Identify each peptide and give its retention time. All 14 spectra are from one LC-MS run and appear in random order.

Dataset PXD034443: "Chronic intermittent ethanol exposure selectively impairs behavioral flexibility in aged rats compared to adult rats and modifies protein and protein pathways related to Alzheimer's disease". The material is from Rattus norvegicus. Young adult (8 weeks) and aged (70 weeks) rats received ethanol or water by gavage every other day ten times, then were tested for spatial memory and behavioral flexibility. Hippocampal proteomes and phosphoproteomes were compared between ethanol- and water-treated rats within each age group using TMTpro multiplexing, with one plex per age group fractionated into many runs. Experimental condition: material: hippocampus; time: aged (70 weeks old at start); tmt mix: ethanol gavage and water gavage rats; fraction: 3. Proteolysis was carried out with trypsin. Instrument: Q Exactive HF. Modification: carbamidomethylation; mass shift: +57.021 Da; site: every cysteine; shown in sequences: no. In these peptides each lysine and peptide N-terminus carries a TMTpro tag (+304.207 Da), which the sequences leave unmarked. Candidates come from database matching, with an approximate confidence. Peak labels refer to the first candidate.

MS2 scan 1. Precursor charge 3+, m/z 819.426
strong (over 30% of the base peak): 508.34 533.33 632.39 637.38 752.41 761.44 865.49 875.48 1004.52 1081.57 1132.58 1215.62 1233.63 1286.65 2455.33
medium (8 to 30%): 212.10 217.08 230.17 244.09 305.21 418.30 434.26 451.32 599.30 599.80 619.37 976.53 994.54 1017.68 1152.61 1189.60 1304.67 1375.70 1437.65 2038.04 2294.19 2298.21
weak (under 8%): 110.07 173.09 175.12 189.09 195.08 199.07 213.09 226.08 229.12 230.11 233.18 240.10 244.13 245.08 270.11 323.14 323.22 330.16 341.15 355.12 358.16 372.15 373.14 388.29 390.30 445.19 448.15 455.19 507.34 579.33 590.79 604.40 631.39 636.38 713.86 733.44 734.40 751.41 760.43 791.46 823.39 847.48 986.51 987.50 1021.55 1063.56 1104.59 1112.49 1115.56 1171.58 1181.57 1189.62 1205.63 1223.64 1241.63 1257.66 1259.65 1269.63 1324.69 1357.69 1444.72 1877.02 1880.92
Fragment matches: 173.09 int TA, 189.09 int SE-CO, 199.07 int SE-H2O, 212.10 int QT-H2O, 217.08 int SE, 226.08 int EN-H2O, 229.12 int VE, 230.11 int QT, 244.09 int EN, 244.13 int TAA, 245.08 int DE, 305.21 intact tag, 330.16 int SEL, 355.12 int ENE-H2O, 372.15 int NEQ, 373.14 int ENE, 434.26 b1+, 445.19 int SELD, 451.32 y1+, 508.34 y2+, 533.33 b2+, 604.40 a3+, 619.37 y3-H2O+, 632.39 b3+, 637.38 y3+, 733.44 a4+, 734.40 y4-H2O+, 752.41 y4+, 761.44 b4+, 847.48 y5-H2O+, 865.49 y5+, 875.48 b5+, 976.53 y6-H2O+, 986.51 b6-H2O+, 987.50 b6-NH3+, 994.54 y6+, 1004.52 b6+, 1063.56 y7-H2O+, 1081.57 y7+, 1104.59 a7+, 1115.56 b7-NH3+, 1132.58 b7+, 1152.61 y8+, 1205.63 y9-H2O+, 1215.62 b8-H2O+, 1223.64 y9+, 1233.63 b8+, 1286.65 b9-H2O+, 1304.67 b9+, 1324.69 y10+, 1357.69 b10-H2O+, 1375.70 b10+, 1444.72 b11-H2O+
Hits:
1) EVVENEQTAASELDEGK 99%
Elution time: 57.5 minutes

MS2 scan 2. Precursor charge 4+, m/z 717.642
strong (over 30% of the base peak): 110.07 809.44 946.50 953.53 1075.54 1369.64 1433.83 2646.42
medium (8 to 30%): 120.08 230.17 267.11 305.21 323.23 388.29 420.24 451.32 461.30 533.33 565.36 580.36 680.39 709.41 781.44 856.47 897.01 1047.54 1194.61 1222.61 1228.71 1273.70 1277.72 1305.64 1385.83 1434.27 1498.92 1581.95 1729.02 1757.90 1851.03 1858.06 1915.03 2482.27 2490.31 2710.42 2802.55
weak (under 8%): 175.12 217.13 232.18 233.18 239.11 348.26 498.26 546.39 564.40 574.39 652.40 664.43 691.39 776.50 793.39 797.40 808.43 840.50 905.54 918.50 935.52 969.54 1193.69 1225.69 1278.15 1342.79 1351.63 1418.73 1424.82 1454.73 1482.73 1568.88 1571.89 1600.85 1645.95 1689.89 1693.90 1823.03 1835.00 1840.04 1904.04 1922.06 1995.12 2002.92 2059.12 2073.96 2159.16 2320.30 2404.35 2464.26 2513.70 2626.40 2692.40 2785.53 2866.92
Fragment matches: 110.07 H immonium, 120.08 F immonium, 239.11 int EH-CO, 267.11 int EH, 305.21 intact tag, 420.24 b1+, 451.32 y1+, 533.33 b2+, 546.39 int IK, 580.36 y2+, 652.40 a3+, 680.39 b3+, 691.39 y3-H2O+, 709.41 y3+, 781.44 a4+, 809.44 b4+, 840.50 int FM(+15.99)IK, 856.47 y4+, 897.01 y9++, 918.50 a5+, 935.52 y5-H2O+, 946.50 b5+, 953.53 y5+, 1047.54 a6+, 1075.54 b6+, 1194.61 a7+, 1222.61 b7+, 1305.64 b8-CH4SO+, 1351.63 b8-H2O+, 1369.64 b8+, 1385.83 y6+, 1418.73 b9-CH4SO+, 1434.27 precursor++, 1454.73 a9+, 1482.73 b9+, 1498.92 y7+, 1581.95 y8-CH4SO+, 1645.95 y8+, 1729.02 y9-CH4SO+, 1851.03 b10-CH4SO+, 1858.06 y10-CH4SO+, 1904.04 y10-H2O+, 1915.03 b10+, 1922.06 y10+, 1995.12 y11-CH4SO+, 2059.12 y11+, 2159.16 b12+
Hits:
1) DLFEHEFM(+15.99)IKPFEEK 99%
Elution time: 76.6 minutes

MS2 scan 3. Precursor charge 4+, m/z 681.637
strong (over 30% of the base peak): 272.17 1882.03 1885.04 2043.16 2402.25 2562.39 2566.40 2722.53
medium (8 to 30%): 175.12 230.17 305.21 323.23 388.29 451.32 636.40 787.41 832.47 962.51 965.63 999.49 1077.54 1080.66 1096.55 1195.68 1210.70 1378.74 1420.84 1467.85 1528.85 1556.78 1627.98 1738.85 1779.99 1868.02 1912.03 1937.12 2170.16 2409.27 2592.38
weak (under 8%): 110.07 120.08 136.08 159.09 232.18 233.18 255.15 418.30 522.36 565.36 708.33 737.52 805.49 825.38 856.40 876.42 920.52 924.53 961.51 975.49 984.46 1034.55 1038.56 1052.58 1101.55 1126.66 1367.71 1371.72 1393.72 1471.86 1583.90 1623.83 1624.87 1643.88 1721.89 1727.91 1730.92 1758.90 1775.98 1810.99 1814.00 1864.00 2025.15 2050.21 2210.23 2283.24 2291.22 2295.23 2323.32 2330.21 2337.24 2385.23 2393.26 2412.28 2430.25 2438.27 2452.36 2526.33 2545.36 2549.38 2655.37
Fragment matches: 175.12 y1+, 255.15 y2-NH3+, 272.17 y2+, 305.21 intact tag, 737.52 b1+, 787.41 y6+, 805.49 b6-H2O++, 965.63 b3+, 999.49 y8+, 1080.66 b4+, 1096.55 y9+, 1195.68 b5+, 1528.85 y10+, 1627.98 b6+, 1643.88 y11+, 1758.90 y12+, 1937.12 b9+, 2050.21 b10+, 2210.23 b11+, 2323.32 b12+, 2452.36 b13+
Hits:
1) KLDDDKPPDICLEPR 99%
Elution time: 56.7 minutes

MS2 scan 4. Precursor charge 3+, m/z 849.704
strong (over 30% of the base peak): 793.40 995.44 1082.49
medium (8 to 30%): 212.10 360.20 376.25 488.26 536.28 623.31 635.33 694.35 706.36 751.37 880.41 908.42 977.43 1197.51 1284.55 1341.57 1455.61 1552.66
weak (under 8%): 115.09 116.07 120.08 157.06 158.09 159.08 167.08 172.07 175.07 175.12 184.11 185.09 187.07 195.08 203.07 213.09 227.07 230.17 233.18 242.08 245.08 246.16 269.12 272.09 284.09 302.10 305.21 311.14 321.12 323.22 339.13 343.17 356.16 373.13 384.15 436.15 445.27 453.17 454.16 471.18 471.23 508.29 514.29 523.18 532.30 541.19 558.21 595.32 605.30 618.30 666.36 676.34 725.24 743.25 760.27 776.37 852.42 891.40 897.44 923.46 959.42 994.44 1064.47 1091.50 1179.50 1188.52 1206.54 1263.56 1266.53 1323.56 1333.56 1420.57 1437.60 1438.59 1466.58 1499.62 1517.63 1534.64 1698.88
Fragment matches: 120.08 F immonium, 157.06 int SS-H2O, 158.09 y1-NH3+, 159.08 int SA, 172.07 int NG, 175.07 int SS, 175.12 y1+, 184.11 int PN-CO, 185.09 int DP-CO, 187.07 int GE, 203.07 int SD, 212.10 int PN, 213.09 int DP, 227.07 int ED-H2O, 245.08 int ED, 246.16 y2+, 269.12 int PNG, 284.09 int GED-H2O, 302.10 int GED, 305.21 intact tag, 343.17 y3-NH3+, 356.16 int PNGS, 360.20 y3+, 376.25 b1+, 384.15 int DPNG, 471.18 int PNGSD, 471.23 y4-NH3+, 488.26 y4+, 508.29 a2+, 536.28 b2+, 558.21 int PNGSDS, 595.32 a3+, 605.30 b3-H2O+, 618.30 y5-NH3+, 623.31 b3+, 635.33 y5+, 666.36 a4+, 676.34 b4-H2O+, 694.35 b4+, 706.36 y6+, 751.37 b5+, 776.37 y7-NH3+, 793.40 y7+, 852.42 a6+, 880.41 b6+, 891.40 y8-NH3+, 908.42 y8+, 977.43 b7-H2O+, 995.44 b7+, 1064.47 y10-H2O+, 1082.49 y10+, 1179.50 y11-H2O+, 1188.52 b9-H2O+, 1197.51 y11+, 1206.54 b9+, 1263.56 b10+, 1266.53 y12-H2O+, 1284.55 y12+, 1323.56 y13-H2O+, 1333.56 b11-NH3+, 1341.57 y13+, 1437.60 y14-H2O+, 1438.59 y14-NH3+, 1455.61 y14+, 1534.64 b13-H2O+, 1552.66 b13+
Hits:
1) ACSAGEDPNGSDSSDSAFQNAR 99%
Elution time: 35.3 minutes

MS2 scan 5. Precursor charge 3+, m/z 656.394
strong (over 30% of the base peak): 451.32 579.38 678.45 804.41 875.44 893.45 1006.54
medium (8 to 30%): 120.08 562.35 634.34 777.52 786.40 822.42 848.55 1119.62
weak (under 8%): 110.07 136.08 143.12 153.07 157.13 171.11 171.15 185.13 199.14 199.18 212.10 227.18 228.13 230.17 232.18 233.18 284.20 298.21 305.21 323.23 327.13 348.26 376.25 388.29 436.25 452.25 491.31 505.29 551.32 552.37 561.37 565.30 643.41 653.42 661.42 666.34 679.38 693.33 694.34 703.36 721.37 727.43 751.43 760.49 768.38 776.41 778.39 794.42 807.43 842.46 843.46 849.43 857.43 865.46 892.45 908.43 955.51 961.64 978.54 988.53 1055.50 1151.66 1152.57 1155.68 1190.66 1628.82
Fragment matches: 143.12 int AV-CO, 157.13 int AI-CO, 171.11 int AV, 171.15 int VV-CO, 185.13 int AI, 199.14 int VV, 199.18 int II-CO, 227.18 int II, 228.13 int VQ, 284.20 int IAV, 298.21 int AII, 305.21 intact tag, 348.26 a1+, 376.25 b1+, 451.32 y1+, 505.29 b2+, 561.37 y2-H2O+, 562.35 y2-NH3+, 579.38 y2+, 634.34 b3+, 661.42 y3-NH3+, 678.45 y3+, 703.36 b4-H2O+, 721.37 b4+, 760.49 y4-NH3+, 777.52 y4+, 794.42 a5+, 804.41 b5-H2O+, 822.42 b5+, 848.55 y5+, 865.46 a6+, 875.44 b6-H2O+, 893.45 b6+, 961.64 y6+, 978.54 a7+, 988.53 b7-H2O+, 1006.54 b7+, 1119.62 b8+, 1190.66 b9+
Hits:
1) AEESTAIIAVVQK 99%
Elution time: 74.5 minutes

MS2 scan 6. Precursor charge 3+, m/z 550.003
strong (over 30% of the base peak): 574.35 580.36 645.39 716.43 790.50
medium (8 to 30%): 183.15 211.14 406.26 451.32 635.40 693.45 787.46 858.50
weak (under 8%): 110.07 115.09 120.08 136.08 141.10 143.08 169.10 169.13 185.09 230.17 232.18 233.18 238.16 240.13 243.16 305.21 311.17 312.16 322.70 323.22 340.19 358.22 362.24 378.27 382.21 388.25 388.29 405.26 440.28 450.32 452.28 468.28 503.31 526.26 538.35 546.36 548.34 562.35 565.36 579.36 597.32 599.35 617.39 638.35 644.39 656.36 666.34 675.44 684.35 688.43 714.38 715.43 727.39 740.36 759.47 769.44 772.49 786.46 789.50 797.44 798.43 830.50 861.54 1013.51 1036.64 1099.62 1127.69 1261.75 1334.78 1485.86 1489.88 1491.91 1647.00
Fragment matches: 115.09 int AA-CO, 141.10 int PA-CO, 143.08 int AA, 169.10 int PA, 183.15 int PL-CO, 211.14 int PL, 240.13 int PAA, 305.21 intact tag, 311.17 int PAAA, 340.19 int PLE, 378.27 a1+, 382.21 int PAAAA, 406.26 b1+, 451.32 y1+, 503.31 b2+, 546.36 a3+, 562.35 y2-H2O+, 574.35 b3+, 580.36 y2+, 617.39 a4+, 645.39 b4+, 675.44 y3-H2O+, 688.43 a5+, 693.45 y3+, 716.43 b5+, 759.47 a6+, 772.49 y4-H2O+, 787.46 b6+, 790.50 y4+, 830.50 a7+, 858.50 b7+, 861.54 y5+
Hits:
1) TPAAAAAPLEK 99%
Elution time: 52.7 minutes

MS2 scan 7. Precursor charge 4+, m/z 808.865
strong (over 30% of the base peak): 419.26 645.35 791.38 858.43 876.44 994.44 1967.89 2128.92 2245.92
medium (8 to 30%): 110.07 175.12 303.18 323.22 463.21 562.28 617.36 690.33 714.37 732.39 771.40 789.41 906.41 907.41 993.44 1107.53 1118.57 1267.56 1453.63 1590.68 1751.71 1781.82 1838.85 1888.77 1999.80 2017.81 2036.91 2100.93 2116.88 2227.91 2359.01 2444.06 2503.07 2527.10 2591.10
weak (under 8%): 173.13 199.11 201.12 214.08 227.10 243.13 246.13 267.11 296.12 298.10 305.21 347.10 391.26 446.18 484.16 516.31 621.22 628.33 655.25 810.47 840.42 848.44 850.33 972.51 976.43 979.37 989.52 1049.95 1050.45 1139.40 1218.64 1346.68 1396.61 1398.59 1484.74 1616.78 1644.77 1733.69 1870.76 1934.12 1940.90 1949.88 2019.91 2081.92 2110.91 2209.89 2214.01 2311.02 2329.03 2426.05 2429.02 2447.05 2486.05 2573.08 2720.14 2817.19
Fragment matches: 110.07 H immonium, 173.13 int SI-CO, 175.12 y1+, 199.11 int PE-CO, 201.12 int SI, 227.10 int PE, 243.13 int IE, 267.11 int EH, 298.10 int HC, 303.18 y3+, 305.21 intact tag, 347.10 int GEC, 391.26 a1+, 419.26 b1+, 446.18 y4-NH3+, 463.21 y4+, 484.16 int CHGE, 516.31 b2+, 562.28 y5+, 617.36 a3+, 628.33 b3-NH3+, 645.35 b3+, 690.33 y6+, 714.37 b4-H2O+, 732.39 b4+, 771.40 b5-H2O+, 789.41 b5+, 791.38 y7+, 848.44 a6+, 858.43 b6-H2O+, 876.44 b6+, 906.41 y8+, 989.52 b7+, 993.44 y9+, 1118.57 b8+, 1346.68 b10+, 1398.59 y25-H2O++, 1949.88 b15-NH3+
Hits:
1) NPESGSIEVEHCHGECISDTQVCGAR 99%
Elution time: 36.1 minutes

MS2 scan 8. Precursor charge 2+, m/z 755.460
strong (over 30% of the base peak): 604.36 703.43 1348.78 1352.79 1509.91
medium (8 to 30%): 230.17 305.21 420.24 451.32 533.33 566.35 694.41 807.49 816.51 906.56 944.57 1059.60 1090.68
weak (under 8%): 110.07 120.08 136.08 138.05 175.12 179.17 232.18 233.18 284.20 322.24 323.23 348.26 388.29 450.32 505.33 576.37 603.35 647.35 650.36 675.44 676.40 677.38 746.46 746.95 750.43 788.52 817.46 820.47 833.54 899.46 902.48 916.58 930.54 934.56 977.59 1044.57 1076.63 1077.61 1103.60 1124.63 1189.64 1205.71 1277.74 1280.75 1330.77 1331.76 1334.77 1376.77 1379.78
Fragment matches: 284.20 int LAV, 305.21 intact tag, 420.24 b1+, 451.32 y1+, 505.33 a2+, 533.33 b2+, 566.35 y2+, 576.37 a3+, 604.36 b3+, 675.44 a4+, 676.40 y3-H2O+, 677.38 y3-NH3+, 694.41 y3+, 703.43 b4+, 746.46 precursor-H2O++, 746.95 precursor-NH3++, 788.52 a5+, 807.49 y4+, 816.51 b5+, 906.56 y5+, 916.58 a6+, 944.57 b6+, 977.59 y6+, 1059.60 b7+, 1090.68 y7+, 1509.91 precursor+
Hits:
1) DLAVLQDK 99%
Elution time: 65.6 minutes

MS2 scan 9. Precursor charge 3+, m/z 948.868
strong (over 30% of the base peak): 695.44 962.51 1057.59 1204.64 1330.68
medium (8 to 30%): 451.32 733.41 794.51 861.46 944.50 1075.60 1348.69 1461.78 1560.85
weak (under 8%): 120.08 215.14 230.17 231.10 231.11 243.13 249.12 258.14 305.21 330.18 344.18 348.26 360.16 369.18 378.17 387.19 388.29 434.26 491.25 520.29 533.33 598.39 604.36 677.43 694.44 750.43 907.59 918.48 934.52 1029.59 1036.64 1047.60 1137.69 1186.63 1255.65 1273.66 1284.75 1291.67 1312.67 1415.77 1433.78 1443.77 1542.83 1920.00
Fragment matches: 120.08 F immonium, 215.14 int TL, 231.10 int TE, 231.11 int FT-H2O, 243.13 int LE, 249.12 int FT, 258.14 int SGL, 305.21 intact tag, 344.18 int TLE, 360.16 int FTE-H2O, 378.17 int FTE, 387.19 int LESG, 434.26 b1+, 451.32 y1+, 491.25 int FTEL, 533.33 b2+, 598.39 y2+, 604.36 b3+, 677.43 y3-H2O+, 695.44 y3+, 733.41 b4+, 794.51 y4+, 861.46 b5+, 907.59 y5+, 934.52 a6+, 944.50 b6-H2O+, 962.51 b6+, 1036.64 y6+, 1047.60 y16-H2O++, 1057.59 b7-H2O+, 1075.60 b7+, 1137.69 y7+, 1186.63 b8-H2O+, 1204.64 b8+, 1273.66 b9-H2O+, 1284.75 y8+, 1291.67 b9+, 1330.68 b10-H2O+, 1348.69 b10+, 1433.78 a11+, 1443.77 b11-H2O+, 1461.78 b11+, 1542.83 b12-H2O+, 1560.85 b12+, 1920.00 b15-H2O+
Hits:
1) EVAEQTLESGLVFTELVPFK 99%
Elution time: 104.2 minutes

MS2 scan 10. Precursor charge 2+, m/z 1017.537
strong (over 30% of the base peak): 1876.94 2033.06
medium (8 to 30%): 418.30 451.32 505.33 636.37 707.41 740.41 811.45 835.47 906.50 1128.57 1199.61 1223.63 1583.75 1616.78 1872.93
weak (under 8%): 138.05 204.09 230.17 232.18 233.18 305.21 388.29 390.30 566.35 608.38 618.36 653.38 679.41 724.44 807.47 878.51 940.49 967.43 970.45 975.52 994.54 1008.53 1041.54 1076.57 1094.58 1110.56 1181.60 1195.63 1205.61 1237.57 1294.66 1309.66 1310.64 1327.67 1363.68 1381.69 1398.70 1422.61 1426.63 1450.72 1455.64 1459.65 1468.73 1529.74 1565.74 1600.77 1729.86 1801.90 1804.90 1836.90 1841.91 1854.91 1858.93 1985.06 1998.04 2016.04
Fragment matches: 305.21 intact tag, 390.30 a1+, 418.30 b1+, 451.32 y1+, 505.33 b2+, 566.35 y2+, 608.38 a3+, 618.36 b3-H2O+, 636.37 b3+, 653.38 y3+, 679.41 a4+, 707.41 b4+, 740.41 y4+, 807.47 a5+, 811.45 y5+, 835.47 b5+, 878.51 a6+, 906.50 b6+, 940.49 y6+, 975.52 b7-H2O+, 1008.53 precursor-H2O++, 1041.54 y7+, 1076.57 b8-H2O+, 1094.58 b8+, 1110.56 y8-H2O+, 1128.57 y8+, 1181.60 y9-H2O+, 1195.63 a9+, 1199.61 y9+, 1205.61 b9-H2O+, 1223.63 b9+, 1294.66 b10+, 1309.66 y10-H2O+, 1310.64 y10-NH3+, 1327.67 y10+, 1363.68 b11-H2O+, 1381.69 b11+, 1398.70 y11+, 1450.72 b12-H2O+, 1468.73 b12+, 1529.74 y12+, 1565.74 b13-H2O+, 1583.75 b13+, 1616.78 y13+
Hits:
1) LSMAQASTEASSDK 99%
Elution time: 52.0 minutes

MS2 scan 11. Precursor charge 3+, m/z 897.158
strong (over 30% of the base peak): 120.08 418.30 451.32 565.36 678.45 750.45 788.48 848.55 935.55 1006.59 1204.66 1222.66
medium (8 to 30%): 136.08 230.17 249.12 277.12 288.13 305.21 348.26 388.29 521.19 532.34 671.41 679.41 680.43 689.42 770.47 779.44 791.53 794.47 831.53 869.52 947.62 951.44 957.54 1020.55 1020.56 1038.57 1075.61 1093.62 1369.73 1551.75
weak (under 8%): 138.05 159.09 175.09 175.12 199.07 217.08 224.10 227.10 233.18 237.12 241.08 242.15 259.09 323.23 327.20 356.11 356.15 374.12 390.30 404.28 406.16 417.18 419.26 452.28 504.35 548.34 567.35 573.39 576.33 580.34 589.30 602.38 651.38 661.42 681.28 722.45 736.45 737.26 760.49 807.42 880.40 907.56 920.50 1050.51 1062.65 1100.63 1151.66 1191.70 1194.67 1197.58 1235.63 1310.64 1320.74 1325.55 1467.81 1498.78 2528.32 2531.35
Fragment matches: 120.08 F immonium, 199.07 int SE-H2O, 217.08 int SE, 241.08 int EE-H2O, 249.12 int EF-CO, 259.09 int EE, 277.12 int EF, 305.21 intact tag, 356.11 int EED-H2O, 374.12 int EED, 390.30 a1+, 406.16 int EFE, 418.30 b1+, 451.32 y1+, 521.19 int FEED, 548.34 y2-NH3+, 565.36 y2+, 589.30 int PSSVFA, 602.38 b3+, 661.42 y3-NH3+, 671.41 b4-H2O+, 678.45 y3+, 689.42 b4+, 760.49 a5+, 770.47 b5-H2O+, 788.48 b5+, 791.53 y4+, 831.53 y5-NH3+, 848.55 y5+, 907.56 a6+, 935.55 b6+, 947.62 y6+, 1006.59 b7+, 1062.65 y7+, 1075.61 b8-H2O+, 1093.62 b8+, 1191.70 y8+, 1194.67 a9+, 1204.66 b9-H2O+, 1222.66 b9+, 1320.74 y9+, 1369.73 b10+, 1467.81 y10+, 1498.78 b11+
Hits:
1) LPSSVFASEFEEDVGLLNK 99%
Elution time: 101.1 minutes

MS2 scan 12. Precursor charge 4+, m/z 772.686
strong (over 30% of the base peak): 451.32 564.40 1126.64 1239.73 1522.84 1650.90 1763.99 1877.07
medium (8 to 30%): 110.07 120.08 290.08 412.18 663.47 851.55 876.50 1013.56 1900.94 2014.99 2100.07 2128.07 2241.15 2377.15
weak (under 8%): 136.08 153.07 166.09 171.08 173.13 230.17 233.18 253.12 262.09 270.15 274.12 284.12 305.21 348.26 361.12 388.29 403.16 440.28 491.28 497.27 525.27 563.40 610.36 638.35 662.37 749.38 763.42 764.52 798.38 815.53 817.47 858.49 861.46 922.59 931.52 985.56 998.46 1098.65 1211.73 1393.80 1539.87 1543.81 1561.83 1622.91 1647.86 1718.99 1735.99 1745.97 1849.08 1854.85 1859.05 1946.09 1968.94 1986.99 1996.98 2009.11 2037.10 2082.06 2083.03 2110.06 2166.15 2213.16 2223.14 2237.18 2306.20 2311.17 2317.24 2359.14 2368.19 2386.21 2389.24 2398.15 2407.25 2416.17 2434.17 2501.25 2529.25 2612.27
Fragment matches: 110.07 H immonium, 262.09 int CE-CO, 274.12 int LC, 284.12 int PGE, 290.08 int CE, 305.21 intact tag, 361.12 int CEA, 403.16 int LCE, 412.18 int PGEQ, 451.32 y1+, 525.27 int PGEQL, 564.40 y2+, 638.35 int PGEQLL, 662.37 b3+, 663.47 y3+, 763.42 b4+, 764.52 y4+, 851.55 y5+, 858.49 b5-H2O+, 876.50 b5+, 922.59 y6+, 985.56 a6+, 1013.56 b6+, 1098.65 a7+, 1126.64 b7+, 1211.73 a8+, 1239.73 b8+, 1393.80 b10+, 1522.84 b11+, 1622.91 a12+, 1650.90 b12+, 1735.99 a13+, 1745.97 b13-H2O+, 1763.99 b13+, 1849.08 a14+, 1859.05 b14-H2O+, 1877.07 b14+, 2009.11 a15+, 2037.10 b15+, 2166.15 b16+, 2237.18 b17+, 2306.20 b18-H2O+, 2407.25 b19-H2O+
Hits:
1) EEVTLHLLPGEQLLCEASTVLK 99%
Elution time: 97.2 minutes

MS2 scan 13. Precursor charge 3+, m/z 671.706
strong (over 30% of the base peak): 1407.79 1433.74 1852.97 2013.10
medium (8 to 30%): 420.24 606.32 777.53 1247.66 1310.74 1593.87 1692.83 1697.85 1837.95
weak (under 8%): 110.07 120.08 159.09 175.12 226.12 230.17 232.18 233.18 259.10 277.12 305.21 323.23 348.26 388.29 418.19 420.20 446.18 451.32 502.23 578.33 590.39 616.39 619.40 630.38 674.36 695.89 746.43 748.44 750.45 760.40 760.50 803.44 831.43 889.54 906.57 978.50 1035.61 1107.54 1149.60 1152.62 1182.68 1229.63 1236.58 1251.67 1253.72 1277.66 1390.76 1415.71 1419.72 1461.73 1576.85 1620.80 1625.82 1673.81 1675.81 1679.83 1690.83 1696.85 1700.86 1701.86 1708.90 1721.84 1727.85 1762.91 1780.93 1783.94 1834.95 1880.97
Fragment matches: 120.08 F immonium, 159.09 W immonium, 175.12 y1+, 226.12 int PGA, 305.21 intact tag, 420.24 b1+, 502.23 int PGAFE, 578.33 a2+, 590.39 y2-NH3+, 606.32 b2+, 695.89 y10-NH3++, 760.40 b4+, 760.50 y4-NH3+, 777.53 y4+, 803.44 a5+, 831.43 b5+, 889.54 y5-NH3+, 906.57 y5+, 978.50 b6+, 1035.61 y6+, 1107.54 b7+, 1182.68 y7+, 1236.58 b8+, 1253.72 y8+, 1310.74 y9+, 1390.76 y10-NH3+, 1407.79 y10+, 1576.85 y11-NH3+, 1593.87 y11+, 2013.10 precursor+
Hits:
1) DWPGAFEEGLKR 99%
Elution time: 65.9 minutes

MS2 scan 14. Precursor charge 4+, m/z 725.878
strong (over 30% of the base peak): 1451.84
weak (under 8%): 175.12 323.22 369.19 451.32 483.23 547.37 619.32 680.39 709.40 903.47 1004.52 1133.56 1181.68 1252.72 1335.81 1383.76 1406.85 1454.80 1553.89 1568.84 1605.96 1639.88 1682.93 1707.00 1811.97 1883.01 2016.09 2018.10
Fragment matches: 175.12 y1+, 619.32 y5+, 903.47 y8+, 1004.52 y9+, 1133.56 y10+, 1181.68 b4+, 1252.72 b5+, 1383.76 b6+, 1454.80 b7+, 1568.84 b8+, 1639.88 b9+
Hits:
1) KWEEAMANAQETGNLVMDVR 99%
Elution time: 80.0 minutes